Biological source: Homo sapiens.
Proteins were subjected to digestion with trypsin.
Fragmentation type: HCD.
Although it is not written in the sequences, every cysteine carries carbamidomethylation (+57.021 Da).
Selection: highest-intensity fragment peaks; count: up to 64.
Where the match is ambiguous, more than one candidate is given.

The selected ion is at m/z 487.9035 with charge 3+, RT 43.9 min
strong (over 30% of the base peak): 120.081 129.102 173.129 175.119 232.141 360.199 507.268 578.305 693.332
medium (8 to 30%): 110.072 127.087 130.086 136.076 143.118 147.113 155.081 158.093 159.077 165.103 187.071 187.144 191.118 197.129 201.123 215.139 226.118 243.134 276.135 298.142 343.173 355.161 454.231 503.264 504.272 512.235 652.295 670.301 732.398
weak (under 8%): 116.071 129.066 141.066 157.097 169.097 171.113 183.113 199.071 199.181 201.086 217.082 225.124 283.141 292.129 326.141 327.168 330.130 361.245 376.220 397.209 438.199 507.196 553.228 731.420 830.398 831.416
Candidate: GPAEVDTVDAFQGR
Probability: 99%
Other contenders: nothing close
PTMs: none; Chemical formula: C62H96N18O23; Calculated monoisotopic mass: 1460.6896 Da; Precursor mass error: -0.6 ppm; Intensity explained: 69%; Cleavages seen: 11 of 13; Organism: Homo sapiens; Precursor neutral mass: 1460.689 Da; Residues whose order the peaks leave open: G1-P2, D6-T7
Peak annotations: 175.119 [y1], 232.141 [y2], 360.199 [y3], 507.268 [y4], 578.305 [y5], 693.332 [y6], 155.081 [b2], 226.118 [b3], 355.161 [b4], 454.231 [b5], 670.301 [b7], 158.093 [y1-NH3], 343.173 [y3-NH3], 652.295 [b7-H2O], 127.087 [a2], 327.168 [a4], 159.077 [int DA-CO], 169.097 [int PA], 173.129 [int TV-CO], 183.113 [int TV-H2O], 187.071 [int DA], 199.071 [int DT-H2O], 201.086 [int AE], 201.123 [int TV], 217.082 [int DT], 276.135 [int FQ], 298.142 [int PAE], 397.209 [int PAEV], 512.235 [int PAEVD], 120.081 [immonium F]